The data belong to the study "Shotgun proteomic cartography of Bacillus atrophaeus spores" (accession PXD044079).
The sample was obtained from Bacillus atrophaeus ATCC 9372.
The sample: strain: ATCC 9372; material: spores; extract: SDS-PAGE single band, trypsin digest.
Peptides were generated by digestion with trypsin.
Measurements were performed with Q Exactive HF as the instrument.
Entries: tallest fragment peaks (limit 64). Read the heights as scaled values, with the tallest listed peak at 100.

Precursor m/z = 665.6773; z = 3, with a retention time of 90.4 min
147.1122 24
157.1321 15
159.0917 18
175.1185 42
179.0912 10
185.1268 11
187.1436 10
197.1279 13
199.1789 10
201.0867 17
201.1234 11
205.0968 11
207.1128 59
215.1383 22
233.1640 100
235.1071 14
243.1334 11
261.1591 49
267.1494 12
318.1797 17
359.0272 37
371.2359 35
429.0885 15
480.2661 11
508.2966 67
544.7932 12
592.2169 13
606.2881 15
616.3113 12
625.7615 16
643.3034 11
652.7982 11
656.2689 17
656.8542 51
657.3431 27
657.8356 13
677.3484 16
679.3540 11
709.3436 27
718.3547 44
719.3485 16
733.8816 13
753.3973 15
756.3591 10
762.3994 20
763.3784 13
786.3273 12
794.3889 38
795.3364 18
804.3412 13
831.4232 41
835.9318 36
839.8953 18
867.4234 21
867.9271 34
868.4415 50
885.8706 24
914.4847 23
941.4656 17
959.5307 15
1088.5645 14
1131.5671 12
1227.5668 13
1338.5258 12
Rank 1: LFFGLIENM[+15.9949]YKDHPVR (firm, 99%)
PTMs: oxidation on M9
Calculated monoisotopic mass: 1994.0084 Da
Intensity explained: 39%
Backbone bonds with an ion: 9 of 15
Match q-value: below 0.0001
Protein: Processing protease (BATR1942_06235, A0ABM5LWW2)
Position in protein: 155-170
Organism: Bacillus atrophaeus
Precursor neutral mass: 1994.010 Da
Stretches of unproven order: G4-L5, E7-M9, Y10-D12, P14-V15
Assignments:
147.1122 24 ?
157.1321 15 ?
159.0917 18 ?
175.1185 42 y1
179.0912 10 ?
185.1268 11 ?
187.1436 10 ?
197.1279 13 ?
199.1789 10 ?
201.0867 17 ?
201.1234 11 ?
205.0968 11 ?
207.1128 59 ?
215.1383 22 ?
233.1640 100 a2
235.1071 14 ?
243.1334 11 ?
261.1591 49 b2
267.1494 12 ?
318.1797 17 int. FGL
359.0272 37 ?
371.2359 35 y3
429.0885 15 ?
480.2661 11 ?
508.2966 67 y4
544.7932 12 ?
592.2169 13 ?
606.2881 15 y5-NH3
616.3113 12 ?
625.7615 16 ?
643.3034 11 ?
652.7982 11 y10^2+
656.2689 17 ?
656.8542 51 ?
657.3431 27 ?
657.8356 13 ?
677.3484 16 y11-CH4SO^2+
679.3540 11 ?
709.3436 27 y11^2+
718.3547 44 ?
719.3485 16 ?
733.8816 13 ?
753.3973 15 ?
756.3591 10 ?
762.3994 20 y13-CH4SO^2+
763.3784 13 ?
786.3273 12 ?
794.3889 38 y13^2+
795.3364 18 ?
804.3412 13 ?
831.4232 41 ?
835.9318 36 y14-CH4SO^2+
839.8953 18 ?
867.4234 21 ?
867.9271 34 y14^2+
868.4415 50 ?
885.8706 24 ?
914.4847 23 y7
941.4656 17 y15^2+
959.5307 15 ?
1088.5645 14 ?
1131.5671 12 ?
1227.5668 13 b10-NH3
1338.5258 12 ?